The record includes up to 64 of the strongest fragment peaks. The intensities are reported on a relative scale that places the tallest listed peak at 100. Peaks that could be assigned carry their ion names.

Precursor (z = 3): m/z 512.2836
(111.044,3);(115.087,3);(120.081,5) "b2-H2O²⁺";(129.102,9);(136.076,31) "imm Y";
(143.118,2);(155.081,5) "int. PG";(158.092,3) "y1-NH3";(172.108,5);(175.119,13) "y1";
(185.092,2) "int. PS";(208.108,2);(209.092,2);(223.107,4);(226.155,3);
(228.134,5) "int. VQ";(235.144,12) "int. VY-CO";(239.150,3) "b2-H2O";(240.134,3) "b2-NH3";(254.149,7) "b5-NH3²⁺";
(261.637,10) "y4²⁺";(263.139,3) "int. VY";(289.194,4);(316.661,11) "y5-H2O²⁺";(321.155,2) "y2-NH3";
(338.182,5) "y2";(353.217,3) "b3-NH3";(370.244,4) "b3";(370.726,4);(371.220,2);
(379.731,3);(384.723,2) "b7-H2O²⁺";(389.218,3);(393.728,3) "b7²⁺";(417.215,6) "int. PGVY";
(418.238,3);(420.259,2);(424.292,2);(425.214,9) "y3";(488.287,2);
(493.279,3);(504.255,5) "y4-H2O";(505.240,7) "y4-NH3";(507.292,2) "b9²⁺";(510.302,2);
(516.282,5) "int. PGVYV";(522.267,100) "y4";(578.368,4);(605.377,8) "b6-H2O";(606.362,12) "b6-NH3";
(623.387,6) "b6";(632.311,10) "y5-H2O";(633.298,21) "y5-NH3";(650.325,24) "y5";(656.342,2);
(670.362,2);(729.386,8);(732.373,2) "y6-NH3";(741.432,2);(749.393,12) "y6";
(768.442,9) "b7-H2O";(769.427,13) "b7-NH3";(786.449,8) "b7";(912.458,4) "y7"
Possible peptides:
  QKLPGVYVQPSYR | 0.99
Formula: C71H111N19O19 | Error: -0.9 ppm | Matched intensity: 83% | Protein's organism: Homo sapiens | Neutral mass: 1533.829 Da | Order not fixed by the main ion series: Q1-L3, P4-V6

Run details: Organism: Homo sapiens. Enzymatic digestion was performed using trypsin. For these spectra the fragmentation method was HCD.